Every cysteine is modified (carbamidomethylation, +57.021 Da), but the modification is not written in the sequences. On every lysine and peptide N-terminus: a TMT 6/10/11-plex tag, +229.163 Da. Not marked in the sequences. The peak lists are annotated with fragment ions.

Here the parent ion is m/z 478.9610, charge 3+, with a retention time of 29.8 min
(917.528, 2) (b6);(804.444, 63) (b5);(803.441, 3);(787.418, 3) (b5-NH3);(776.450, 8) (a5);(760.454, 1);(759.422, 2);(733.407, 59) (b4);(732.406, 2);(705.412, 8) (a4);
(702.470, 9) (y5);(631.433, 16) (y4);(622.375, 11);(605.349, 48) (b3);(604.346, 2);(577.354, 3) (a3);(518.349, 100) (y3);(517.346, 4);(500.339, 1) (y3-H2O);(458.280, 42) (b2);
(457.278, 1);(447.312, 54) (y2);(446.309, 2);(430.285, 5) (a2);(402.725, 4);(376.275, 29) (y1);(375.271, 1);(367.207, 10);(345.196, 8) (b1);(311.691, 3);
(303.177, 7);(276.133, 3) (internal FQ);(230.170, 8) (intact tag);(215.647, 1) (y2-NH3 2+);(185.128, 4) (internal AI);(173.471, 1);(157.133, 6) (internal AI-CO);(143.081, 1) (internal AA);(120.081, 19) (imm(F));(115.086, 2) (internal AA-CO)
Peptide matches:
1. DIFQAIAAK (prob. 99%)
Calculated mass: 1433.8648 Da
Matched intensity: 90%
Bonds covered: 8 of 8
From protein: 6-phosphogluconate dehydrogenase, decarboxylating (CTHT_0060270, G0SEZ8)

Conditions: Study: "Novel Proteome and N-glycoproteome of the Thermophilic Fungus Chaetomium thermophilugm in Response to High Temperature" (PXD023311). This one is from Thermochaetoides thermophila. Sample details: strain: CGMCC 3.17990; material: mycelium; medium: CCM medium; time: 3 days growth; temperature: 30, 50 and 55 °C mixed in one TMT set; fraction: 1. Cleaved with trypsin. Fragmentation was carried out by HCD, with Q Exactive Plus as the instrument.